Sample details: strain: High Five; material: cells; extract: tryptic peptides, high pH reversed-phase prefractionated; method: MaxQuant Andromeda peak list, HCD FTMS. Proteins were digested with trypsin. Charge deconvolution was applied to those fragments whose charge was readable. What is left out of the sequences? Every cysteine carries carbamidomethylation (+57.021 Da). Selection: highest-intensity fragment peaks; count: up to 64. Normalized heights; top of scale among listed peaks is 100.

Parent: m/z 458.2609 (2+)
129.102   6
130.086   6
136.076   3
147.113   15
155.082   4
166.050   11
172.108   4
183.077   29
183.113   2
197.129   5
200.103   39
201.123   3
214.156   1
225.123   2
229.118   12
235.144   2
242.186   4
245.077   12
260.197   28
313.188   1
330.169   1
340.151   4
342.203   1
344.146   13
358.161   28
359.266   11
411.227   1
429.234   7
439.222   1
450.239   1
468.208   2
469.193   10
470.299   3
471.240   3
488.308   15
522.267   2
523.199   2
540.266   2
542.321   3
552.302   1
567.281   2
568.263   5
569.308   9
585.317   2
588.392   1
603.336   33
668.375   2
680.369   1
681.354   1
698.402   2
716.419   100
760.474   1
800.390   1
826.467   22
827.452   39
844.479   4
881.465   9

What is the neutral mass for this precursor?
Computed: 914.507 Da. Method: (m/z − 1.00728) × 2.

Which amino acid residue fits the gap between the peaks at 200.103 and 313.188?
They sit 113.085 apart, and that matches leucine or isoleucine (L/I) (residue mass 113.084).

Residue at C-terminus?
That is lysine (K).

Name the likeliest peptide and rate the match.
AQLDEVLK (99%)

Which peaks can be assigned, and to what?
- y1-18, 129.102
- y1-17, 130.086
- y1, 147.113
- a2, 172.108
- b2-17, 183.077
- b2, 200.103
- internal LD-28, 201.123
- internal LD, 229.118
- y2-18, 242.186
- internal DE, 245.077
- y2, 260.197
- b3, 313.188
- internal LDE-18, 340.151
- internal EVL, 342.203
- internal DEV, 344.146
- internal LDE, 358.161
- y3, 359.266
- y4-18, 470.299
- y4, 488.308
- y5, 603.336
- y6-18, 698.402
- y6, 716.419
- y7-18, 826.467
- y7-17, 827.452
- y7, 844.479

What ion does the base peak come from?
At m/z 716.419: y6, corresponding to the last 6 residues (LDEVLK), charge 1+.

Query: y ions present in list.
y1, y2, y3, y4, y5, y6 and y7.

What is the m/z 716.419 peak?
Peak m/z 716.419 -> y6: the last 6 residues (LDEVLK), charge 1+.